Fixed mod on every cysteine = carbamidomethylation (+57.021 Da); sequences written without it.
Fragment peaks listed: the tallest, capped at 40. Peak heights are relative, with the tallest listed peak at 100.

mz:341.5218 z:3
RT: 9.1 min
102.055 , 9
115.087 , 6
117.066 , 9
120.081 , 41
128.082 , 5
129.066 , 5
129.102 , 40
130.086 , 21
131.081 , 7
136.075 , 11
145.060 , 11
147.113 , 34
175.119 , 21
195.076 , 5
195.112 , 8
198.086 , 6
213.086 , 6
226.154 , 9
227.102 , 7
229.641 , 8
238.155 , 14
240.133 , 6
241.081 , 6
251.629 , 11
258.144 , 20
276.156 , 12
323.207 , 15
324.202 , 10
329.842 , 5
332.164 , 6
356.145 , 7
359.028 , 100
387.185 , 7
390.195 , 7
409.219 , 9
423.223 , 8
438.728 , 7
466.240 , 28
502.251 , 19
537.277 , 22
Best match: KPPPTPEEK [0.99]
Calculated monoisotopic mass: 1021.5444 Da | Error: -0.8 ppm | Explained intensity: 37%
Peak annotations: E immonium = 102.055; y1-H2O = 129.102; y1-NH3 = 130.086; y1 = 147.113; b2 = 226.154; y4++ = 251.629; y2-H2O = 258.144; y2 = 276.156; b3 = 323.207; int(PEE) = 356.145; y3-H2O = 387.185; y7-H2O++ = 390.195; b8++ = 438.728; y4 = 502.251

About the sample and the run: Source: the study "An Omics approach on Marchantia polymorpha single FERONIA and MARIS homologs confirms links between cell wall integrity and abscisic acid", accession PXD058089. Origin (species): Marchantia polymorpha. The sample: run type: fraction series; material: thallus with rhizoids; pooled conditions: Tak-1, Tak-2, Mpfer-1, Mpmri-1; extract: strong cation exchange fractionation; fraction: SCX fraction 7. The peptides result from digestion with trypsin. Peptides were fragmented with HCD and the spectra were recorded on Q Exactive Plus.